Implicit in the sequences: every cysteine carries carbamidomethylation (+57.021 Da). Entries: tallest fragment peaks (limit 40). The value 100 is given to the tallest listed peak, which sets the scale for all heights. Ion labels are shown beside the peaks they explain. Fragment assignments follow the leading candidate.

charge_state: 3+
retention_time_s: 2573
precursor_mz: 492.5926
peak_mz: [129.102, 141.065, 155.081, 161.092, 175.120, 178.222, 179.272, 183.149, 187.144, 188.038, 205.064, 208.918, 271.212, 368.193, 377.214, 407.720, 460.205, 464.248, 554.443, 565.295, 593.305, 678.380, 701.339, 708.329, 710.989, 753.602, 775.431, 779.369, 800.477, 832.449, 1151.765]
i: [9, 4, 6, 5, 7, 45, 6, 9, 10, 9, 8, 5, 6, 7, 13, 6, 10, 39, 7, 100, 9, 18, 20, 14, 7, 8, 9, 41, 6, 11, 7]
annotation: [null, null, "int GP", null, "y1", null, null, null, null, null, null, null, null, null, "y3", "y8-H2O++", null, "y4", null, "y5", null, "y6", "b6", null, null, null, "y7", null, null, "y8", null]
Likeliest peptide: AGLK[GG]CGPITSTTR
Assignment confidence: 99%
Formula: C60H106N20O21S
Calculated monoisotopic mass: 1474.7562 Da
From protein: Ankyrin repeat and LEM domain-containing protein 2 (ANKLE2, Q86XL3)
Protein positions: 87-99
Order taken from the database: A1-C5

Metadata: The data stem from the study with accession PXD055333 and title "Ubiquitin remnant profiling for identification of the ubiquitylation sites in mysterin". Species sampled: Homo sapiens. Sample details: strain: HEK293T; material: cells; genotype: mysterin ATPase mutant (K2426A/K2775A) overexpression; extract: K-ε-GG ubiquitin remnant peptide enrichment. Proteolysis: trypsin. Recorded with HCD fragmentation (instrument: Orbitrap Fusion Lumos).